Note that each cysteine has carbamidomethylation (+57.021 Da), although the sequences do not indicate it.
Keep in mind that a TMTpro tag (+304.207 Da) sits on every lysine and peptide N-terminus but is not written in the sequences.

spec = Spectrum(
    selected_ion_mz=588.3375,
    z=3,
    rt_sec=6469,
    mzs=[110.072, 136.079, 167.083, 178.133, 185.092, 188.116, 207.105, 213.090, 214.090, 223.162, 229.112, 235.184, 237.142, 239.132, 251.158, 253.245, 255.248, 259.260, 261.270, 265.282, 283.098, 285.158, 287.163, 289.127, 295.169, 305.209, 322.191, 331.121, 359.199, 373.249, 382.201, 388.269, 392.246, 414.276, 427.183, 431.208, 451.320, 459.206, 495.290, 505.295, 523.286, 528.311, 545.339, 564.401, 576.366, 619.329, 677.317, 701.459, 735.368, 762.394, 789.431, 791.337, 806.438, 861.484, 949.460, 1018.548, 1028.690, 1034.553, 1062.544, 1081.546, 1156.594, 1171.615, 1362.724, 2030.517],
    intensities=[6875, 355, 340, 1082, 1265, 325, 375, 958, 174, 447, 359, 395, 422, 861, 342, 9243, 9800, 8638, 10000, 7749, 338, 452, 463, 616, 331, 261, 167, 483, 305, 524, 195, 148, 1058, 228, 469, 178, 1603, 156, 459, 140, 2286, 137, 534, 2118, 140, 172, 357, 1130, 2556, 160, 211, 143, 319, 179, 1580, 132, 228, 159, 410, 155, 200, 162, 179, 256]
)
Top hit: SMPDVDLHIK
Estimated confidence: low, 50%
Also possible: SMPDVDLHLK (low, 50%)
Mass alone cannot separate the I and L versions.
Precursor neutral mass: 1761.991 Da
Peak identities, assuming the first: 451.320 = y1 +K | 564.401 = y2 +I | 701.459 = y3 +H | 392.246 = b1 +S | 523.286 = b2 +M | 735.368 = b4 +PD | 949.460 = b6 +VD | 1062.544 = b7 +L | 495.290 = a2 | 1034.553 = a7 | 427.183 = int(PDVD) | 110.072 = imm H

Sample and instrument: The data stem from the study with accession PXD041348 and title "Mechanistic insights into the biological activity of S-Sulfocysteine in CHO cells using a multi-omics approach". The analysed material came from Cricetulus griseus. The sample: run type: fraction series; strain: CHO-K1 GS; material: cells; extract: tryptic peptides, high pH reversed-phase fraction; fraction: fraction 3. Digestion: trypsin. Acquisition was done on timsTOF Pro.